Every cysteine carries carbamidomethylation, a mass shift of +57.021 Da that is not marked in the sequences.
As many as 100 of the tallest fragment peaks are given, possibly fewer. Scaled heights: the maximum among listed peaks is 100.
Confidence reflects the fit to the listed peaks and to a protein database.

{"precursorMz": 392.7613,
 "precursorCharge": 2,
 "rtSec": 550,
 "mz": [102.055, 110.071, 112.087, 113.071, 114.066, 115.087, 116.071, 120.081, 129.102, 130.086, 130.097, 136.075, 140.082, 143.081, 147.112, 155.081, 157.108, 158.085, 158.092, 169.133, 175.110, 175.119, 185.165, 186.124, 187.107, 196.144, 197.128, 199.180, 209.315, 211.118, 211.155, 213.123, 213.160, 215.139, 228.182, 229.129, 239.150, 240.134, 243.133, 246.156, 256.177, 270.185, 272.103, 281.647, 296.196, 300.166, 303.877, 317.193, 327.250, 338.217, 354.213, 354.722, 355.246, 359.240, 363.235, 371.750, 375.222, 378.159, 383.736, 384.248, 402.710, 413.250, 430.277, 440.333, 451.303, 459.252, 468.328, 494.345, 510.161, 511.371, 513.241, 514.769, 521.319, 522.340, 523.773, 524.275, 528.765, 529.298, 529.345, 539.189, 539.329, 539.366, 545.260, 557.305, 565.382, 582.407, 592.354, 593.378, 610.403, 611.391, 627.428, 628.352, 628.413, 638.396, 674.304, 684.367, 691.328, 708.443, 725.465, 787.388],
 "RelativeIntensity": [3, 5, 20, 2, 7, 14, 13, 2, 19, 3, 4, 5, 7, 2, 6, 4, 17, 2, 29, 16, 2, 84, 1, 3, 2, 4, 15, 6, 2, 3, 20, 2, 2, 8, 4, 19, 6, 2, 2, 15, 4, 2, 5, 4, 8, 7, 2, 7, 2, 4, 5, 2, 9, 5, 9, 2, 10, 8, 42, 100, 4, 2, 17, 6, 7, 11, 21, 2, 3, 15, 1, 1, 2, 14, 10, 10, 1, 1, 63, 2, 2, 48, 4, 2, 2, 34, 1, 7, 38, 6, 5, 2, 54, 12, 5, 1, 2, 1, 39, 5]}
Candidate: RVVLAAR (confidence 0.99)
Elemental formula: C34H65N13O8
Calculated monoisotopic mass: 783.5079 Da
Precursor mass error: +0.2 ppm
Intensity explained: 63%
Backbone bonds with an ion: 6 of 6
Protein match: Transmembrane protein 143 (TMEM143, Q96AN5)
Residues: 237-243
Order not shown by the fragments: none
Fragment matches: 112.09 = imm R-NH3, 115.09 = internal-AA-CO, 143.08 = internal-AA, 157.11 = y1-H2O, 158.09 = y1-NH3, 175.12 = y1, 185.17 = internal-VL-CO, 213.16 = internal-VL, 228.18 = a2, 229.13 = y2-NH3, 239.15 = b2-NH3, 246.16 = y2, 256.18 = b2, 270.19 = b5^2, 300.17 = y3-NH3, 317.19 = y3, 327.25 = a3, 338.22 = b3-NH3, 355.25 = b3, 384.25 = prec-NH3^2, 413.25 = y4-NH3, 430.28 = y4, 440.33 = a4, 451.30 = b4-NH3, 468.33 = b4, 511.37 = a5, 522.34 = b5-NH3, 529.35 = y5, 539.37 = b5, 582.41 = a6, 593.38 = b6-NH3, 610.40 = b6, 611.39 = y6-NH3, 628.41 = y6

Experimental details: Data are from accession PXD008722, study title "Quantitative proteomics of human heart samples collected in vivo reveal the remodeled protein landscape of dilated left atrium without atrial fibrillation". The material is from Homo sapiens. Recorded for this sample: material: right atrium biopsy; clinical group: mitral valve regurgitation; fraction: 10. Protein cleavage by trypsin. Fragment spectra were generated by HCD and measured on Q Exactive.